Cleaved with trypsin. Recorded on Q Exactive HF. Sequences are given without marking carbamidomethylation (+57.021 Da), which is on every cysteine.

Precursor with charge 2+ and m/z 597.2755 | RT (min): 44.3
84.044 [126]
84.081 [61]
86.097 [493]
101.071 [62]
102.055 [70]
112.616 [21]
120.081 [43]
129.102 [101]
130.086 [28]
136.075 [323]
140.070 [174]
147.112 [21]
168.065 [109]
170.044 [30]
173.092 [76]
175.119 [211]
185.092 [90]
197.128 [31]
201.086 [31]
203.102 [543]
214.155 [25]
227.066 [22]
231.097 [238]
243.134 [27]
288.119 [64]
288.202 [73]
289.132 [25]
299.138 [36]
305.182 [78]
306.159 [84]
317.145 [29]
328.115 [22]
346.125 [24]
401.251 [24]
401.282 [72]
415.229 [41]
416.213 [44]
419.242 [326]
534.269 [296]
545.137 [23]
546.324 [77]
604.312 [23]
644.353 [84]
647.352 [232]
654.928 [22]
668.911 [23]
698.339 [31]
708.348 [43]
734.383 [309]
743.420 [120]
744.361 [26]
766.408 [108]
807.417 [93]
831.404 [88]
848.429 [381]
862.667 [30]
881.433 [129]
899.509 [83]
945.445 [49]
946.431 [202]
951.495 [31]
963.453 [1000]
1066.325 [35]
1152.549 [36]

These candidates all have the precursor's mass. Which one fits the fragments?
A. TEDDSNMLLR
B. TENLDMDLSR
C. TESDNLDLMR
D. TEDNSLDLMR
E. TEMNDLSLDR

Option D.

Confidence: near certain
Fragment matches:
84.044  imm E-H2O
86.097  imm L/I
102.055  imm E
175.119  y1
203.102  a2
231.097  b2
289.132  y2-NH3
306.159  y2
328.115  b3-H2O
346.125  b3
419.242  y3
534.269  y4
647.352  y5
734.383  y6
831.404  y7-NH3
848.429  y7
945.445  y8-H2O
946.431  y8-NH3
963.453  y8